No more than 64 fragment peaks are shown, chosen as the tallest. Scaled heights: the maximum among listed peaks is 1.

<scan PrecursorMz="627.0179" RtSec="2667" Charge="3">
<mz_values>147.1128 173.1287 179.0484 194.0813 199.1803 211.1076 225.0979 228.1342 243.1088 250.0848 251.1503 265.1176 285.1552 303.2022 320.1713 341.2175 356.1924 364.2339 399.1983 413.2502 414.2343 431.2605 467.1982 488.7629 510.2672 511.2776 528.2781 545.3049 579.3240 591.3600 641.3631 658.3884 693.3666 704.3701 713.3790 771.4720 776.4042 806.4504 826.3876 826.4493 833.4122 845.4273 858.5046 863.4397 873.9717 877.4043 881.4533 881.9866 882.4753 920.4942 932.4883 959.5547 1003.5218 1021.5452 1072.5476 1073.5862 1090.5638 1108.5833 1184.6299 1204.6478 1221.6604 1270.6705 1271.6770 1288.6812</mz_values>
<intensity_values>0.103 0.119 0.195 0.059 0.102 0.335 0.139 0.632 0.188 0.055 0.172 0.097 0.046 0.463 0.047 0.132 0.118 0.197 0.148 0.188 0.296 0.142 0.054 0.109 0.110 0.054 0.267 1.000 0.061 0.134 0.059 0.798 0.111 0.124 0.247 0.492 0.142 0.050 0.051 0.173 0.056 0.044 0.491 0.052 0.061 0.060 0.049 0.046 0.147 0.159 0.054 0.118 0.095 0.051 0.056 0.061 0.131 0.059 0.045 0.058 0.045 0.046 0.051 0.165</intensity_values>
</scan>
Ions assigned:
* 545.3049 = y4+
* 658.3884 = y5+
* 228.1342 = b2+
* 771.4720 = y6+
* 858.5046 = y7+
* 303.2022 = y2+
* 211.1076 = b2-NH3+
* 414.2343 = y3-NH3+
* 528.2781 = y4-NH3+
* 713.3790 = y12++
* 364.2339 = internal-LLH
* 413.2502 = y3-H2O+
* 243.1088 = internal-QN
* 826.4493 = y14++
* 251.1503 = internal-LH
* 1288.6812 = y11+
* 920.4942 = b8+
* 399.1983 = internal-NQK(+27.99)
* 431.2605 = y3+
* 225.0979 = internal-HS
* 591.3600 = b5+
* 341.2175 = b3+
* 1090.5638 = b10-H2O+
* 704.3701 = y12-H2O++
* 356.1924 = internal-INQ
* 959.5547 = y8+
* 147.1128 = y1+
* 1003.5218 = b9-H2O+
* 1073.5862 = y9+
* 641.3631 = y5-NH3+
* 1108.5833 = b10+
* 467.1982 = internal-HSQN
* 511.2776 = b9++
* 1271.6770 = y11-H2O+ 13C
* 1021.5452 = b9+
* 806.4504 = b7+
* 881.9866 = y15-NH3++
* 1270.6705 = y11-H2O+
* 285.1552 = internal-QK(+27.99)
* 1184.6299 = y10-NH3+
* 1221.6604 = b11+
Candidate: VQLLHSQNTSLINQK(+27.99)K (prob. 90%)
Modifications: formylation on K15
Formula: C81H139N25O26
Calculated mass: 1878.0323 Da
Precursor mass error: -0.2 ppm
Bonds covered: 13 of 15
Neutral mass: 1878.032 Da

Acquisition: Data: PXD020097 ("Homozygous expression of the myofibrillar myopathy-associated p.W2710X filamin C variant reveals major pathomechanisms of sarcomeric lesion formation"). The sample under study is from Mus musculus. Recorded for this sample: material: soleus muscle fiber sarcoplasm, laser-microdissected; extract: tryptic digest. For digestion, trypsin was used. The spectra were recorded on Q Exactive.